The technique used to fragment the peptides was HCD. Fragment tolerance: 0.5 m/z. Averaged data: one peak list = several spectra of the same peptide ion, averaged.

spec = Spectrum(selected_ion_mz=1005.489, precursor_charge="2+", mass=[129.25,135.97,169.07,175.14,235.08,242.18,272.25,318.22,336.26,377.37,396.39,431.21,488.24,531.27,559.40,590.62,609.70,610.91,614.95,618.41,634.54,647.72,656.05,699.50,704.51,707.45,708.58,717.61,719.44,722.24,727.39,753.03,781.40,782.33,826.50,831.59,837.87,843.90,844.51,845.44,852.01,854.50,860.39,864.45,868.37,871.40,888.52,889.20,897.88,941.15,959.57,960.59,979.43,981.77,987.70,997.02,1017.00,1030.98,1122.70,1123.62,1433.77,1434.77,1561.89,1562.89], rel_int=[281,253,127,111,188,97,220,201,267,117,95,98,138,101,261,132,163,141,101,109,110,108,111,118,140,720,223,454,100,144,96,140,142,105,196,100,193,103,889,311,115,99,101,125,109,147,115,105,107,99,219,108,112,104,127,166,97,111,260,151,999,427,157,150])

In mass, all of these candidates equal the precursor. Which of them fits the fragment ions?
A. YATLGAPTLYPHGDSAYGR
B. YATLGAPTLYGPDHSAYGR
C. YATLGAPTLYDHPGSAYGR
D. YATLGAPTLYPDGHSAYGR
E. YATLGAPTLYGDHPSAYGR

YATLGAPTLYDHPGSAYGR (C). Count of matched b and y ions: 13 for A, 13 for B, 15 for C, 13 for D and 13 for E.

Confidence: secure
Marked peaks: 175.14 = y1+ +R, 707.45 = y7+, 844.51 = y8+ +H, 959.57 = y9+ +D, 1122.70 = y10+ +Y, 618.41 = y11++ +L, 1433.77 = y13+ +PT, 717.61 = y13++, 753.03 = y14++ +A, 1561.89 = y15+ +G, 781.40 = y15++, 235.08 = b2+ +YA, 336.26 = b3+ +T, 377.37 = y3-H2O+, 826.50 = y8-H2O+, 318.22 = b3-H2O+, 559.40 = b6-H2O+, 888.52 = b9+ or y17++, 708.58 = y7+ isotope, 845.44 = y8+ isotope, 960.59 = y9+ isotope, 1123.62 = y10+ isotope, 1434.77 = y13+ isotope, 1562.89 = y15+ isotope